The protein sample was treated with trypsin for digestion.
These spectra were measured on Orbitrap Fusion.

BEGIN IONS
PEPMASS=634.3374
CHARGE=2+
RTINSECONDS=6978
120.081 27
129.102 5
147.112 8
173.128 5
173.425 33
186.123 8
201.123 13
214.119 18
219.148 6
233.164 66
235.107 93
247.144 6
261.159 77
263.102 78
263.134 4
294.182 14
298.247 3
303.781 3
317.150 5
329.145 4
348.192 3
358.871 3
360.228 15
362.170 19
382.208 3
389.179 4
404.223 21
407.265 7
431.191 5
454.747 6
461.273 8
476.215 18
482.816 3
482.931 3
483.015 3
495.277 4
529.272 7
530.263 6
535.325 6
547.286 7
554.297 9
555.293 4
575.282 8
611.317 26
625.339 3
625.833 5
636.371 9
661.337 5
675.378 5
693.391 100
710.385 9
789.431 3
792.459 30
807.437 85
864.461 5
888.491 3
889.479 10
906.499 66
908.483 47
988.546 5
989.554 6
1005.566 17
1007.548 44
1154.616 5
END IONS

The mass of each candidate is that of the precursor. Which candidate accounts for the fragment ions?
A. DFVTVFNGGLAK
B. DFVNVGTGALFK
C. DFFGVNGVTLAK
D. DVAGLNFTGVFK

B, i.e. DFVNVGTGALFK. b and y ions matched: 5 for A, 13 for B, 3 for C and 2 for D.

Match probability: 0.99
Peak labels:
y1	147.112
y2	294.182
y3	407.265
y5	535.325
y6	636.371
y7	693.391
y8	792.459
y9	906.499
y10	1005.566
b2	263.102
b3	362.170
b4	476.215
b5	575.282
y1-H2O	129.102
y4-NH3	461.273
y7-H2O	675.378
y9-H2O	888.491
y9-NH3	889.479
y10-NH3	988.546
a2	235.107
a5	547.286
int. VN-CO	186.123
int. VN	214.119
int. FV-CO	219.148
int. FV	247.144
Imm-F	120.081
y10-NH3 isotope	989.554
Likely also present: LFVTPVGPYFK, 2+, precursor 634.36. Ions: b2 261.159, b3 360.228, y4 554.297, y5 611.317, y6 710.385, y7 807.437, y8 908.483, y9 1007.548, y10 1154.616